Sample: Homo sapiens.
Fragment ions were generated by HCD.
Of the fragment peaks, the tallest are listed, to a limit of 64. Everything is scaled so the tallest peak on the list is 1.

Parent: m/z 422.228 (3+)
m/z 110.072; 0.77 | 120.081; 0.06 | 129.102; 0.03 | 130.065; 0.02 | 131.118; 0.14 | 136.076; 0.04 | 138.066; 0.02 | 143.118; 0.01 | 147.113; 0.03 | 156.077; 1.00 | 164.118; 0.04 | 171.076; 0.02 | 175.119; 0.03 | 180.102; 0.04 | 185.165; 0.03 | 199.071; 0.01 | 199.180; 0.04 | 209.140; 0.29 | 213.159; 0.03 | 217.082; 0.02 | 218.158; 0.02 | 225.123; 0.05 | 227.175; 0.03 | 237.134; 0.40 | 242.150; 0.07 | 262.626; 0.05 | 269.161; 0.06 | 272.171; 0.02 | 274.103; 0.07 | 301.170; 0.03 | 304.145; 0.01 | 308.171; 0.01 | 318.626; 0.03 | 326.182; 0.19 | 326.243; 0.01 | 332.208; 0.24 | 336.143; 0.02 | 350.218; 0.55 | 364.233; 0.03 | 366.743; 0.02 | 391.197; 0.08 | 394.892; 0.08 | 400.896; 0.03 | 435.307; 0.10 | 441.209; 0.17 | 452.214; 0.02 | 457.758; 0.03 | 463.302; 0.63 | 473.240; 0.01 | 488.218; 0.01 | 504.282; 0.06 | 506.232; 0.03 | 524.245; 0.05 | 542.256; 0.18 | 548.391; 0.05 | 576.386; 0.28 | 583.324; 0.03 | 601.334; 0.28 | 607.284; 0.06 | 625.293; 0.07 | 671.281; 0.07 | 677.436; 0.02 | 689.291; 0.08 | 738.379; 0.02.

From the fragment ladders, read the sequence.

The precursor, m/z 422.228 with charge state 3+, has neutral mass 1263.662 Da.

y ladder (C-terminus first), start = water + proton (19.018):
y1 156.077: +137.059 = H
y2 269.161: +113.084 = L/I
y3 326.182: +57.021 = G
y4 441.209: +115.027 = D
y5 542.256: +101.047 = T
y6 689.291: +147.035 = M(+15.99)
What remains between the final y ion and the whole peptide (MH+)? 575.38 = an open gap

Series: b; read from: N-terminus; start: a proton (1.007):
b2 237.134: +236.127 = a mass that would fit H + V
b3 350.218: +113.084 = L/I
b4 463.302: +113.084 = L/I
b5 576.386: +113.084 = L/I

Putting the steps together: {236.127}LLLM(+15.99)TDGLH. This is not a full sequence. Read L as L or I.

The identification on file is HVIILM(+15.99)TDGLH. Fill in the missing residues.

236.127: HV, 236.127 by calculation
Whole peptide: calculated 1263.665 Da, measured 1263.662.

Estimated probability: 99%
Matched peaks: imm. H at 110.072, y1-H2O at 138.066, y1 at 156.077, internal-VI-CO at 185.165, internal-TD-H2O at 199.071, internal-II-CO at 199.180, a2 at 209.140, internal-VI at 213.159, internal-TD at 217.082, internal-II at 227.175, b2 at 237.134, y5-H2O++ at 262.626, y2 at 269.161, internal-TDG at 274.103, y3-H2O at 308.171, y3 at 326.182, internal-VII at 326.243, b3-H2O at 332.208, y6-H2O++ at 336.143, b3 at 350.218, p-CH4SO+++ at 400.896, a4 at 435.307, y4 at 441.209, b4 at 463.302, y5-H2O at 524.245, y5 at 542.256, a5 at 548.391, b5 at 576.386, y6-CH4SO at 625.293, y6-H2O at 671.281, y6 at 689.291, y7-CH4SO at 738.379